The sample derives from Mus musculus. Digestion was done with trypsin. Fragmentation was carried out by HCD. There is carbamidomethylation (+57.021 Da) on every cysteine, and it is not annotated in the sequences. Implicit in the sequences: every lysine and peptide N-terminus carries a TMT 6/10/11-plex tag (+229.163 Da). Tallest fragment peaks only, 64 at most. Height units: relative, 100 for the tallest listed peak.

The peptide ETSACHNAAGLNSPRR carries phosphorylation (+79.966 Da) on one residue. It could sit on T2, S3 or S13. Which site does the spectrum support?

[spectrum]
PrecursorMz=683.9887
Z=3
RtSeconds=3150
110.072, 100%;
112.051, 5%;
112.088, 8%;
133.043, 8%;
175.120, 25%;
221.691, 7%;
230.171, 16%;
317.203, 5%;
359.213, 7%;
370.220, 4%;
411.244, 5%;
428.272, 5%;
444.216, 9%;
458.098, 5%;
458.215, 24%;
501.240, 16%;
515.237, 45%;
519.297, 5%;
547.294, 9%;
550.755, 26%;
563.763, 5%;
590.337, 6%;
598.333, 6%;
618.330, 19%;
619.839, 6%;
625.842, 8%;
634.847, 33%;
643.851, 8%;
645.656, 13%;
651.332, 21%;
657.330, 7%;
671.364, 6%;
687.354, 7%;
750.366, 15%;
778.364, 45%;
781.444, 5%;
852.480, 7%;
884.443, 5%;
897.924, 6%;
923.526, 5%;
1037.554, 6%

Looking at b7^2 at 515.237, b8^2 at 550.755 and b5 at 778.364, the match is with S13, not with S3. Evidence: b7^2 at 515.237, b8^2 at 550.755 and b5 at 778.364. Fits S13. Does not fit T2. The modification is assigned to S13: ETSACHNAAGLNS[Phospho]PRR.

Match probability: 99%
Peaks accounted for: 110.07 is immonium H, 778.36 is b5, 515.24 is b7^2, 550.76 is b8^2, 175.12 is y1, 458.22 is b6^2, 651.33 is p-H3PO4^3, 618.33 is b4, 230.17 is cleaved tag, 750.37 is a5, 547.29 is b3, 112.09 is immonium R-NH3, 133.04 is immonium C(cam), 359.21 is b1, 852.48 is y8-H3PO4, 1037.55 is y10-H3PO4, 590.34 is a4, 781.44 is y7-H3PO4, 411.24 is y3-NH3, 923.53 is y9-H3PO4, 519.30 is a3, 428.27 is y3